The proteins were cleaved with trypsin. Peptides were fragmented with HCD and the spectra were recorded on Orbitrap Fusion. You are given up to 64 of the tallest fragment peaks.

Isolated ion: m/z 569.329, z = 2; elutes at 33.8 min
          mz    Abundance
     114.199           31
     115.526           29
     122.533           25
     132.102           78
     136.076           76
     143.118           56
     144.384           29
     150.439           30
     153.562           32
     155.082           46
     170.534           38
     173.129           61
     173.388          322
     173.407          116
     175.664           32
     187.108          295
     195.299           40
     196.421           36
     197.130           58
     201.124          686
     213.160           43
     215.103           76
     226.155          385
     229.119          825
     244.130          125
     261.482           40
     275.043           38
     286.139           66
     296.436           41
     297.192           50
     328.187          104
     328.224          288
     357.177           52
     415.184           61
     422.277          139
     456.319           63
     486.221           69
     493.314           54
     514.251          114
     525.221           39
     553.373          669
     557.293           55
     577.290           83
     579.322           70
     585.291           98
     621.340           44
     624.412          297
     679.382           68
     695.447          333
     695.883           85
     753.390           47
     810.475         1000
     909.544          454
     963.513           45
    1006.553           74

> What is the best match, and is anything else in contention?
DLVDAAPKPVL, probability 99%

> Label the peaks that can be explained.
132.102: y1+, 328.224: y3+, 456.319: y4+, 553.373: y5+, 624.412: y6+, 695.447: y7+, 810.475: y8+, 909.544: y9+, 229.119: b2+, 328.187: b3+, 514.251: b5+, 585.291: b6+, 1006.553: b10+, 213.160: y2-H2O+, 201.124: a2+, 557.293: a6+, 187.108: int(VD-CO), 197.130: int(PV), 215.103: int(VD), 226.155: int(PK), 286.139: int(VDA), 297.192: int(APK), 357.177: int(VDAA), 422.277: int(PKPV)

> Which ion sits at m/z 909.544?
At m/z 909.544 the ion is y9+, which denotes the last 9 residues (VDAAPKPVL), charge 1+.

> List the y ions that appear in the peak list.
y1, y3, y4, y5, y6, y7, y8 and y9.